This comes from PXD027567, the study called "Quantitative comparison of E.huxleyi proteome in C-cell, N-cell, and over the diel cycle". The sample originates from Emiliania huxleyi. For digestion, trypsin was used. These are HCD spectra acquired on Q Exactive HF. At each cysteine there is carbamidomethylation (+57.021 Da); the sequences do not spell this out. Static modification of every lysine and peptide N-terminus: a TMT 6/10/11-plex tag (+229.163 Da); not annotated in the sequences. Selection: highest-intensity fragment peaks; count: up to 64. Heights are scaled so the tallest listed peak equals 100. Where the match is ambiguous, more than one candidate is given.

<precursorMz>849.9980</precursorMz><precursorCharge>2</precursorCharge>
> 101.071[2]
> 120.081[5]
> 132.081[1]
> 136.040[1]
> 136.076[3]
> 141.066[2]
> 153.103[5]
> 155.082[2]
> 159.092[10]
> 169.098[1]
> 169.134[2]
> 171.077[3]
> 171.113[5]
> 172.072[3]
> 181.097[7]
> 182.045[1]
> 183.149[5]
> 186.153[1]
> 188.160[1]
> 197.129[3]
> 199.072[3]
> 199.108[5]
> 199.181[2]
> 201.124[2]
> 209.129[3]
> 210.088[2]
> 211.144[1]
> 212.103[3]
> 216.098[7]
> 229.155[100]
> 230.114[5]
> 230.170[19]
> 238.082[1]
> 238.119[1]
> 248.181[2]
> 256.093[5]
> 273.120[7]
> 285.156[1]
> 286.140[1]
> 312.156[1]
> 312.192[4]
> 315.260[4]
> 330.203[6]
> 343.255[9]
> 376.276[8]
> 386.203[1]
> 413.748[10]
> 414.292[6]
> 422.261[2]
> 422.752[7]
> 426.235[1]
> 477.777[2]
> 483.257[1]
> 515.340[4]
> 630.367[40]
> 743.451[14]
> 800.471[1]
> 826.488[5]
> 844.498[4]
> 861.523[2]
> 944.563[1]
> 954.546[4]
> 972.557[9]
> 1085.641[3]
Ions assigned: y2 (229.16), b4 (630.37), cleaved tag (230.17), b5 (743.45), b7 (972.56), b1 (343.26), internal-NT (216.10), internal-TP-H2O (181.10), internal-GNT (273.12), b2 (414.29), y3 (330.20), internal-TP (199.11), internal-IG (171.11), internal-TQ (230.11), b6-H2O (826.49), a1 (315.26), b3 (515.34), b6 (844.50), y3-H2O (312.19), b7-H2O (954.55), internal-GN (172.07), internal-TQ-H2O (212.10), b8 (1085.64), imm(Q) (101.07), a7 (944.56), y5-H2O (483.26), internal-IGNT (386.20), y2-H2O (211.14), y4-H2O (426.24), internal-IGN (285.16)
Sequence: IATDITQLIGNTPL
Reliability: 0.99
Close rivals: nothing close
Calculated mass: 1697.9766 Da | Precursor mass error: +2.8 ppm | Explained intensity: 73% | Backbone bonds with an ion: 10 of 13 | Observed mass: 1697.981 Da | Peptide ends: one end was not made by the enzyme | Stretches of unproven order: I9-N11, P13-L14